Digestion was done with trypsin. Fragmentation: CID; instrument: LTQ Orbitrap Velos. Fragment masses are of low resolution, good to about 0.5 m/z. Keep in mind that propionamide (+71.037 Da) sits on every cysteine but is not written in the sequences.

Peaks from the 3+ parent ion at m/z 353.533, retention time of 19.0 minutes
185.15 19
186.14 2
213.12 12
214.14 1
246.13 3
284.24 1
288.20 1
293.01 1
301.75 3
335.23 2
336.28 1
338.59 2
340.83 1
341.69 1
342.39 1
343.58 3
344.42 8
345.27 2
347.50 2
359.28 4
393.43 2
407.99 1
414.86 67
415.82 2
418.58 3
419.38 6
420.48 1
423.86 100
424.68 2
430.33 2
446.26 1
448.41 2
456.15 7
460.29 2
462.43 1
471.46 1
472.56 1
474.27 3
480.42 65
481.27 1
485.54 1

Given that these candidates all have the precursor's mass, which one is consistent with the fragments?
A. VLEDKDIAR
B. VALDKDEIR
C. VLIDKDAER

Final answer: A, VLEDKDIAR. b and y ions matched to peaks: 9 for A, 3 for B and 4 for C.

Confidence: secure
Assigned peaks:
ion	m/z
a2	185.15
b2	213.12
y2	246.13
y5^2+	301.75
y7-H2O^2+	414.86
y7^2+	423.86
y4	474.27
y8^2+	480.42